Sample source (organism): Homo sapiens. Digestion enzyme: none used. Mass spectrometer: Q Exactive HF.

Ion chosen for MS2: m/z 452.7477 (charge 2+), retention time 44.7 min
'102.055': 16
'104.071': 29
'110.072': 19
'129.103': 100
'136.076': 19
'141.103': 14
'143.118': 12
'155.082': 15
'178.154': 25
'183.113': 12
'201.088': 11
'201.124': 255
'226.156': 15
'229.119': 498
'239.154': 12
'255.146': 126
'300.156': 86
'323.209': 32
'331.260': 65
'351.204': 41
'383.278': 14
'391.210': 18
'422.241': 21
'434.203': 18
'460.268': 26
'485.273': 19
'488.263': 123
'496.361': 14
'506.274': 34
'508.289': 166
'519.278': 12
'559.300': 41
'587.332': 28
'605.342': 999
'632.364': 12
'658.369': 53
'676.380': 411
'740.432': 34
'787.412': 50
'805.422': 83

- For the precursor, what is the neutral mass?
  The neutral mass is 903.481 Da, from (m/z − 1.00728) × 2.

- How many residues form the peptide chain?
  Residues: 9.

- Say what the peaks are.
  y6 605.342, b2 229.119, y7 676.380, a2 201.124, y5 508.289, y2 255.146, internal PGPVH 488.263, b3 300.156, y8 805.422, b8 787.412, internal PGPV 351.204, H immonium 110.072, internal GPVH 391.210, E immonium 102.055, internal PG 155.082, internal EA 201.088

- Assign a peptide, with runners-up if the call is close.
    VEAPGPVHV (prob. 0.99)